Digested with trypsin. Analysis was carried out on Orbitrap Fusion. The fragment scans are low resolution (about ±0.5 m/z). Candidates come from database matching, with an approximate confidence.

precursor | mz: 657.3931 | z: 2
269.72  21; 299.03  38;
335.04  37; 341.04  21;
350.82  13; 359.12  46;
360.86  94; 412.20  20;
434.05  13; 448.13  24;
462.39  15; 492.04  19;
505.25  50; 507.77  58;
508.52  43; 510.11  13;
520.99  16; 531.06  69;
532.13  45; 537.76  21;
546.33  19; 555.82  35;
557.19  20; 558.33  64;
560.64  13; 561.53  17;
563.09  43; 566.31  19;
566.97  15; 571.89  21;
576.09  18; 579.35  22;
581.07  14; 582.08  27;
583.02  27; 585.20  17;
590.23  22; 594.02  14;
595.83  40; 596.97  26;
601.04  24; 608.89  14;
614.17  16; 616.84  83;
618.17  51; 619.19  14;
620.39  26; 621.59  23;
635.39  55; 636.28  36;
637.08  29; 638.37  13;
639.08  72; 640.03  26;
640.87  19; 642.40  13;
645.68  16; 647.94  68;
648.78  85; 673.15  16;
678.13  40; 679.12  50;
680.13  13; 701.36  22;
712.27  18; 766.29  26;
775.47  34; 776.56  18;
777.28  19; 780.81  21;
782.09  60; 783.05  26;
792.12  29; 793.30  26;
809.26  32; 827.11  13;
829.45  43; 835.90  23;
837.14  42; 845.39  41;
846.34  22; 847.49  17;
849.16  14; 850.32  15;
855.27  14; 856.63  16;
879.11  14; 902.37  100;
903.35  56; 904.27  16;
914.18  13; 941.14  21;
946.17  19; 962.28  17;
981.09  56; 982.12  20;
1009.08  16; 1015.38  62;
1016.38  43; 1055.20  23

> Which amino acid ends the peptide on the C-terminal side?
Residue: lysine (K).

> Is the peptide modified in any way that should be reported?
No, there is none to report.

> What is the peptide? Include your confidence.
LGQLGNLLGLTSK
Confidence: confident
Lower-ranked matches: none

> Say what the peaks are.
y9 at 902.37, y10 at 1015.38, y9+i at 903.35, y6 at 618.17, y5 at 505.25, y10+i at 1016.38, y8 at 845.39, b3 at 299.03, y3 at 335.04, b8 at 809.26, y4 at 448.13, y8+i at 846.34, b4 at 412.20, y6+i at 619.19